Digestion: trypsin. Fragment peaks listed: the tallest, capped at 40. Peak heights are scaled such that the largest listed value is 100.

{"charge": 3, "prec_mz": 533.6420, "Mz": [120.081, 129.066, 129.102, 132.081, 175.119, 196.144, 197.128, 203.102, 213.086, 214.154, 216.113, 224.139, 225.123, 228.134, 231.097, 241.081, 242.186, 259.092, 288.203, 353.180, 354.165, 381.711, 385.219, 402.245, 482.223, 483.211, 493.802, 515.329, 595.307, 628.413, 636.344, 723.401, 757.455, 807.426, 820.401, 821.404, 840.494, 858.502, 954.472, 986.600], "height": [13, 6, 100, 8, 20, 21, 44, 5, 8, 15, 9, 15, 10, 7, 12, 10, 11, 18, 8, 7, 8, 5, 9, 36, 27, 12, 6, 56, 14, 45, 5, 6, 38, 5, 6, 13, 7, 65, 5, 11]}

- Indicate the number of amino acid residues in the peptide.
  A total of 13 residues.

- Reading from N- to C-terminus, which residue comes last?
  It is arginine (R).

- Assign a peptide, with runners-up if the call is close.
  1. QLEELKTELLNLR: 99%

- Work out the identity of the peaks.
  175.119 y1, 288.203 y2, 402.245 y3, 515.329 y4, 628.413 y5, 757.455 y6, 858.502 y7, 986.600 y8, 493.802 y8++, 385.219 y3-NH3, 840.494 y7-H2O, 224.139 b2-H2O, 225.123 b2-NH3, 353.180 b3-H2O, 354.165 b3-NH3, 482.223 b4-H2O, 483.211 b4-NH3, 595.307 b5-H2O, 723.401 b6-H2O, 954.472 b8-NH3, 214.154 a2, 203.102 int. TE-CO, 213.086 int. TE-H2O, 228.134 int. LN, 231.097 int. TE, 241.081 int. EE-H2O, 242.186 int. LK, 259.092 int. EE